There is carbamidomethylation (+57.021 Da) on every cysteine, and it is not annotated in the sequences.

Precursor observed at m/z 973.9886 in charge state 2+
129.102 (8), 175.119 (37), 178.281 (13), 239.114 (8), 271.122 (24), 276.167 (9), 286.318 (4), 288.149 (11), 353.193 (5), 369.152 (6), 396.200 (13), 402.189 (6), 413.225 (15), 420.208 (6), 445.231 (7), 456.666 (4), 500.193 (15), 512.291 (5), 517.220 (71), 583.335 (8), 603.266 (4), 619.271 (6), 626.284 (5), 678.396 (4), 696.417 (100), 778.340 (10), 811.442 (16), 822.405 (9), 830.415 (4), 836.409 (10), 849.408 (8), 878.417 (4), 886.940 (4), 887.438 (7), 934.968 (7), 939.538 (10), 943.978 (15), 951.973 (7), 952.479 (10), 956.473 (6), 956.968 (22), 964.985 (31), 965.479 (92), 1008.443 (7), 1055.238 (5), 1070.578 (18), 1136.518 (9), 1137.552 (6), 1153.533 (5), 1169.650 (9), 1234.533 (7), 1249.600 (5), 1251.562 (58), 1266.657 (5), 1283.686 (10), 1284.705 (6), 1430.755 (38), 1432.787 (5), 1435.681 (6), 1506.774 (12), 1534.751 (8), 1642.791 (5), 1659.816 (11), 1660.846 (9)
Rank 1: MRNDFNVMKDLAVHTR 0.99
Mods: none
Calculated mass: 1945.9615 Da
Intensity explained: 76%
Bonds covered: 14 of 15
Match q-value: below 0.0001
Protein: Piwi-like protein 1 (Piwil1, Q9JMB7)
Position in protein: 397-412
Protein's organism: Mus musculus
Neutral mass: 1945.963 Da
Peak identities:
129.102 8 ?
175.119 37 y1
178.281 13 ?
239.114 8 int. HT
271.122 24 b2-NH3
276.167 9 y2
286.318 4 ?
288.149 11 b2
353.193 5 ?
369.152 6 ?
396.200 13 y3-NH3
402.189 6 b3
413.225 15 y3
420.208 6 ?
445.231 7 ?
456.666 4 ?
500.193 15 b4-NH3
512.291 5 y4
517.220 71 b4
583.335 8 y5
603.266 4 ?
619.271 6 ?
626.284 5 b10++
678.396 4 ?
696.417 100 y6
778.340 10 ?
811.442 16 y7
822.405 9 ?
830.415 4 y14++
836.409 10 b14++
849.408 8 ?
878.417 4 b15-NH3++
886.940 4 b15++
887.438 7 b15++ iso1
934.968 7 ?
939.538 10 y8
943.978 15 ?
951.973 7 ?
952.479 10 ?
956.473 6 ?
956.968 22 ?
964.985 31 prec-H2O++
965.479 92 prec-NH3++
1008.443 7 b8
1055.238 5 ?
1070.578 18 y9
1136.518 9 ?
1137.552 6 ?
1153.533 5 ?
1169.650 9 y10
1234.533 7 b10-NH3
1249.600 5 ?
1251.562 58 b10
1266.657 5 y11-NH3
1283.686 10 y11
1284.705 6 ?
1430.755 38 y12
1432.787 5 ?
1435.681 6 b12
1506.774 12 ?
1534.751 8 b13
1642.791 5 y14-NH3
1659.816 11 y14
1660.846 9 ?

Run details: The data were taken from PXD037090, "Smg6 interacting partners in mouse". The biological material was derived from Mus musculus. The sample: material: chromatoid body from testis; genotype: control (Smg6 floxed, Ngn3-Cre negative); extract: DDX4 immunoprecipitation (chromatoid body isolation). Proteins were subjected to digestion with trypsin. Which instrument and fragmentation? LTQ Orbitrap Elite and HCD.